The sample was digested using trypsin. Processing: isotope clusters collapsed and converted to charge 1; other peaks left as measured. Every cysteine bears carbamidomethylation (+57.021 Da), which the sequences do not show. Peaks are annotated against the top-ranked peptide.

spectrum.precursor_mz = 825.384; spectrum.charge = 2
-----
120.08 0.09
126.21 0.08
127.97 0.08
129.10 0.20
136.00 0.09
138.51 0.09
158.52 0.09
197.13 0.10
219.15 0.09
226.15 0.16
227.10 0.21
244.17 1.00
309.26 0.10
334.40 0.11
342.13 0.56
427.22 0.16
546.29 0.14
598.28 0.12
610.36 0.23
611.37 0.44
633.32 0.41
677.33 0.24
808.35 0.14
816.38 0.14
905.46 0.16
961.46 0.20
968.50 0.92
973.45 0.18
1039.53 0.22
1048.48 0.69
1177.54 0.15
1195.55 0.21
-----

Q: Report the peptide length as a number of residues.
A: Its length is 14 residues.

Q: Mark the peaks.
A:
244.17	y2
546.29	y5
677.33	y6
961.46	y8
1048.48	y9
1195.55	y10
598.28	y10(2+)
342.13	b3
973.45	b8
129.10	y1-H2O
226.15	y2-H2O
1177.54	y10-H2O
808.35	b7-H2O
816.38	prec-H2O(2+)
120.08	imm F

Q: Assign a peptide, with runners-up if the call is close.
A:
#1 [Gln->pyro-Glu]-QTEIFSHFMSNTPK, probability 0.99